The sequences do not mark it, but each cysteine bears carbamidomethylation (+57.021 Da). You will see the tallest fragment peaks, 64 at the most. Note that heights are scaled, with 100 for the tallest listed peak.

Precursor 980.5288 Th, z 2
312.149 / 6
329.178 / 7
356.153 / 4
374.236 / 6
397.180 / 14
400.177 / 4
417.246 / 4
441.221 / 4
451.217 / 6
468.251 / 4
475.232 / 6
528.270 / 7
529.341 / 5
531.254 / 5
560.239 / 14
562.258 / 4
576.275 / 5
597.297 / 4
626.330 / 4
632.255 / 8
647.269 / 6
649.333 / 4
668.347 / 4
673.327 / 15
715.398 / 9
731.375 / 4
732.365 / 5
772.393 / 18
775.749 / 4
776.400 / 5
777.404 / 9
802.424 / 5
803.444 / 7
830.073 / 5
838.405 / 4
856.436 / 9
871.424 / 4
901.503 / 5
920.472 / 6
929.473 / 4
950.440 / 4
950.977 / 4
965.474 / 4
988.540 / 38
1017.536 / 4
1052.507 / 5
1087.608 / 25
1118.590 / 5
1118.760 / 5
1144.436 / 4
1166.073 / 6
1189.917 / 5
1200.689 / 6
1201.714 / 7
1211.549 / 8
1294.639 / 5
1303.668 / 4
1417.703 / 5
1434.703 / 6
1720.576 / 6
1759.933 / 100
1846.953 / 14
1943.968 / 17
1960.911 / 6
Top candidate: ISPGNQYIVSVSADGAILR (near certain, 99%)
PTMs: none; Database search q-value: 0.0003; Protein: Cilia- and flagella-associated protein 52 (Cfap52, Q5F201); Location: 595-613; Precursor neutral mass: 1959.043 Da; Residues whose order the peaks leave open: P3-G4, N5-Q6, V11-S12, A13-D14, G15-R19
Fragment assignments: {"356.153": "internal SPGN", "397.180": "internal PGNQ", "529.341": "y5", "597.297": "b6", "673.327": "internal PGNQYI", "715.398": "y7", "803.444": "y15^2+", "901.503": "y9", "988.540": "y10", "1087.608": "y11", "1200.689": "y12", "1759.933": "y17", "1846.953": "y18"}

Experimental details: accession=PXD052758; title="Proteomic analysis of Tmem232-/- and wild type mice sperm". Sample: Mus musculus. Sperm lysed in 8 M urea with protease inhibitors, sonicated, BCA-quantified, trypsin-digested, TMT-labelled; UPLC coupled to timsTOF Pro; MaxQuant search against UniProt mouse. Recorded for this sample: material: sperm from caudal epididymis; time: 8 weeks old; multiplexed genotypes: Tmem232 knockout and wild type. Protein digestion was performed with trypsin. Acquisition was done on timsTOF Pro. Where isotope peaks gave a fragment's charge, it was converted to its singly charged m/z.